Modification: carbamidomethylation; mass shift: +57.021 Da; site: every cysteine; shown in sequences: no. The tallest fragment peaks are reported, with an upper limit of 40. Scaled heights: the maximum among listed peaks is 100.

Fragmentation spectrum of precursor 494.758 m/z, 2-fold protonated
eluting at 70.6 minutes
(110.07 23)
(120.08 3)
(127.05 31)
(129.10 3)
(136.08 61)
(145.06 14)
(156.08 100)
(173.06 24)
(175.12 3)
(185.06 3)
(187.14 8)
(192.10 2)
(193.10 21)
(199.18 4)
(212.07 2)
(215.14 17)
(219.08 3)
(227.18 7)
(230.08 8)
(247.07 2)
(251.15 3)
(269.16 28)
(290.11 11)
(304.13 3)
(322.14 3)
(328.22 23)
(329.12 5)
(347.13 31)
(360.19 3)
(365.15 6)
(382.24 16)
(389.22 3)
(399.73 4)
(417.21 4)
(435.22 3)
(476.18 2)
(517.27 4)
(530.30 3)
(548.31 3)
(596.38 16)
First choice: GDGYTILIH - near certain, 99%
PTMs: none | Molecular formula: C45H69N11O14 | Share of listed intensity explained: 72% | Protein: Extra-cytoplasmic Solute Receptor (bug, Q1LS60) | Residues: 87-95 | Protein's organism: Cupriavidus metallidurans | Neutral mass: 987.501 Da | Cleavage: one end was not made by the enzyme
Explained peaks: y1 at 156.08 | y2 at 269.16 | y3 at 382.24 | y5 at 596.38 | b2 at 173.06 | b3 at 230.08 | y2-H2O at 251.15 | y7-H2O++ at 399.73 | b3-H2O at 212.07 | b5-H2O at 476.18 | a2 at 145.06 | internal TI-CO at 187.14 | internal IL-CO at 199.18 | internal TI at 215.14 | internal IL at 227.18 | internal GYT-H2O at 304.13 | internal GYT at 322.14 | internal TIL at 328.22 | internal GYTI at 435.22 | Imm-H at 110.07 | Imm-Y at 136.08

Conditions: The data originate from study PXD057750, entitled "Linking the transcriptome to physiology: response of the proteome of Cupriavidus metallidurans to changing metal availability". Organism of origin: Cupriavidus metallidurans CH34. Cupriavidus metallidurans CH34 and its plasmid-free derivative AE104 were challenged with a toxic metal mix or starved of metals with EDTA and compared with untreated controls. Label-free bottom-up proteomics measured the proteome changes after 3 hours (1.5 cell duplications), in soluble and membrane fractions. Ultrasonication, ultracentrifugation into soluble and membrane fractions, SP3 digestion with trypsin/Lys-C, C18 cleanup; 180 min nanoLC gradient, Orbitrap Exploris 480 with FAIMS, label-free. Conditions of this sample: medium: Tris-buffered mineral salt medium with sodium gluconate. Enzyme used for proteolysis: trypsin. For these measurements the instrument was Orbitrap Exploris 480 and fragmentation was done by HCD.